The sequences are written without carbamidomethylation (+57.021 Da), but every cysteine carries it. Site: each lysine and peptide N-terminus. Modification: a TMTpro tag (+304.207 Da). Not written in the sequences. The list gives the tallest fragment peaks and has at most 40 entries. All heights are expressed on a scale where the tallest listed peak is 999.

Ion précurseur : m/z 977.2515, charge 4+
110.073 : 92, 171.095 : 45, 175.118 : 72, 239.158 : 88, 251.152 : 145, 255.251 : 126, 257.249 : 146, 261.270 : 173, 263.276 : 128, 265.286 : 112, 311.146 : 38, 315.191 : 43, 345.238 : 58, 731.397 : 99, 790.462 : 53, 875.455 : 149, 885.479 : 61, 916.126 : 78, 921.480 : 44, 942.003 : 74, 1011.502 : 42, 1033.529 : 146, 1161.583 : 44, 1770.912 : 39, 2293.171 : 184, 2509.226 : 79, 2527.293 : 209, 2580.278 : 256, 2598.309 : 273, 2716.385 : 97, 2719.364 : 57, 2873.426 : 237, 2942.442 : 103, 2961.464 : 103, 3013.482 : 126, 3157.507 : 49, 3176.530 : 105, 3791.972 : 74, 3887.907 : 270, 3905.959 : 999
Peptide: SLDVAAMQEAAQHLIGTHDFSAFQSAGSPATSTVR, 0.90
Mods: only the fixed ones; Theoretical neutral mass: 3904.9339 Da; Mass error: +11.0 ppm; Bonds covered: 11 of 34; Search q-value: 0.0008; Measured neutral mass: 3904.977 Da; Order not shown by the fragments: S1-A5, A6-L14, G16-D19, F20-S21, S25-A26, G27-S28, P29-V34
Fragment matches:
110.073 : 92 [immonium H], 171.095 : 45 [none], 175.118 : 72 [y1], 239.158 : 88 [none], 251.152 : 145 [internal HL], 255.251 : 126 [none], 257.249 : 146 [none], 261.270 : 173 [none], 263.276 : 128 [none], 265.286 : 112 [none], 311.146 : 38 [none], 315.191 : 43 [none], 345.238 : 58 [none], 731.397 : 99 [y7], 790.462 : 53 [b5], 875.455 : 149 [y9], 885.479 : 61 [b14 2+], 916.126 : 78 [none], 921.480 : 44 [none], 942.003 : 74 [b15 2+], 1011.502 : 42 [none], 1033.529 : 146 [y11], 1161.583 : 44 [y12], 1770.912 : 39 [none], 2293.171 : 184 [b19], 2509.226 : 79 [b21-H2O], 2527.293 : 209 [b21], 2580.278 : 256 [b22-H2O], 2598.309 : 273 [b22], 2716.385 : 97 [none], 2719.364 : 57 [none], 2873.426 : 237 [b24], 2942.442 : 103 [b25-H2O], 2961.464 : 103 [none], 3013.482 : 126 [b26-H2O], 3157.507 : 49 [b28-H2O], 3176.530 : 105 [none], 3791.972 : 74 [none], 3887.907 : 270 [none], 3905.959 : 999 [precursor]

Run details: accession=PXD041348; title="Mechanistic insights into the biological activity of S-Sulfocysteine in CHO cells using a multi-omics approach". Sampled organism(s): Cricetulus griseus. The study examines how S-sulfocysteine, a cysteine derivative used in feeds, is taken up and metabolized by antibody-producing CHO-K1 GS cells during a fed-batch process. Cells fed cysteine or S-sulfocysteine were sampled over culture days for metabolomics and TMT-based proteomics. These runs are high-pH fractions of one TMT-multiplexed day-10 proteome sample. Conditions of this sample: run type: fraction series; strain: CHO-K1 GS; material: cells; extract: tryptic peptides, high pH reversed-phase fraction; fraction: fraction 4. The protease here was trypsin. Data were collected on timsTOF Pro.